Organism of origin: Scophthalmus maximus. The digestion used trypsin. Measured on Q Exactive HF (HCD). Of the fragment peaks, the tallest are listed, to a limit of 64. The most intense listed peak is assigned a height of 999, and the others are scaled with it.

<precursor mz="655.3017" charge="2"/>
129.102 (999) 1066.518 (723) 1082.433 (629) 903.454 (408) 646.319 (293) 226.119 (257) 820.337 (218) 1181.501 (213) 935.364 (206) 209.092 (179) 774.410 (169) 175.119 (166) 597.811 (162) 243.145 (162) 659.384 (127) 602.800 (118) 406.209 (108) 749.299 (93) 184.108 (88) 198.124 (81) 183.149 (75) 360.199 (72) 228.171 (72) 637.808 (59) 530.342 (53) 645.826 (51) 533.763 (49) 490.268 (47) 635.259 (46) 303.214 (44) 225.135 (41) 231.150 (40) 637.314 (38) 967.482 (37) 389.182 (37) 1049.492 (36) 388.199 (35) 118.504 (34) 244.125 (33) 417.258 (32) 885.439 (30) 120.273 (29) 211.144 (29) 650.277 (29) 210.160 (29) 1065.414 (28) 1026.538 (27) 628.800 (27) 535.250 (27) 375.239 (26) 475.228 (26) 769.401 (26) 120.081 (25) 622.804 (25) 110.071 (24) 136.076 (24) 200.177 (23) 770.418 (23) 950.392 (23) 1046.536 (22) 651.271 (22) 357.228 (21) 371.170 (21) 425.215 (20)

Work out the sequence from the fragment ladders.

Precursor (2+) at m/z 655.3017: neutral mass 1308.589 Da.

Start at 19.018 (water plus a proton) and follow the y series from the C-terminus:
y1 175.119: +156.101 = R
y3 360.199: +185.080 = a gap that could be A + N, or G + Q
y4 475.228: +115.029 = D
y5 635.259: +160.031 = C(+57.02)
y6 749.299: +114.040 = N
y7 820.337: +71.038 = A
y8 935.364: +115.027 = D
y9 1082.433: +147.069 = F
y10 1181.501: +99.068 = V
From the last y ion to the intact peptide (MH+): 128.10 = K

b-ion series, N-terminus onward, starting at 1.007 (a proton):
b2 228.171: +227.164 = a gap that could be K + V
b3 375.239: +147.068 = F
b4 490.268: +115.029 = D

That gives KVFDANC[+57.0215]D{185.080}R; these steps do not settle the rest.

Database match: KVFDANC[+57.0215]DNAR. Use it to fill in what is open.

185.080: NA, 185.080 by calculation
Calculated mass 1308.588 Da; observed 1308.589 Da.

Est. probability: 99%
Fragment matches: 175.12 is y1 | 360.20 is y3 | 475.23 is y4 | 635.26 is y5 | 749.30 is y6 | 820.34 is y7 | 935.36 is y8 | 1082.43 is y9 | 1181.50 is y10 | 228.17 is b2 | 375.24 is b3 | 490.27 is b4 | 1065.41 is y9-NH3 | 210.16 is b2-H2O | 211.14 is b2-NH3 | 357.23 is b3-H2O | 200.18 is a2 | 120.08 is immonium F
Probably co-isolated: NKYEDEINKR, 2+, precursor 654.83. Ions: 243.15 is b2 | 303.21 is y2 | 406.21 is b3 | 417.26 is y3 | 530.34 is y4 | 535.25 is b4 | 650.28 is b5 | 659.38 is y5 | 774.41 is y6 | 903.45 is y7 | 1066.52 is y8